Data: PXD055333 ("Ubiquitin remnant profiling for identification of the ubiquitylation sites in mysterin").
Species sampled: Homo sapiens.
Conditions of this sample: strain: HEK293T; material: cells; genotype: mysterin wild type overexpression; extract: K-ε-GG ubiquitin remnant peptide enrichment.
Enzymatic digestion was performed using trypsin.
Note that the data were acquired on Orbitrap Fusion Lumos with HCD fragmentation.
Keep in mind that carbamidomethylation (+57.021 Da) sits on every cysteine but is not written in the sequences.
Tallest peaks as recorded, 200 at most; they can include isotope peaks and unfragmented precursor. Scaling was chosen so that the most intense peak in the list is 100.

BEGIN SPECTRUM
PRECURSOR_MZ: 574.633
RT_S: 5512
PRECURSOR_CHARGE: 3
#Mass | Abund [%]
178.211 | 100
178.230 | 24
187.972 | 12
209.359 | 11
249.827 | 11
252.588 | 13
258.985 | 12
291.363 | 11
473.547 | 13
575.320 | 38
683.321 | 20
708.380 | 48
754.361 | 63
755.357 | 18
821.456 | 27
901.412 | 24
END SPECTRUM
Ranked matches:
1. HPFLVNLFACFQTK, probability 0.90
Intensity explained: 41%; Bond coverage: 4 of 13; Protein: Serine/threonine-protein kinase N2 (PKN2, Q16513); Protein's organism: Homo sapiens
Annotation:
* 683.321 = y5
* 754.361 = y6
* 901.412 = y7
* 708.380 = b6
* 821.456 = b7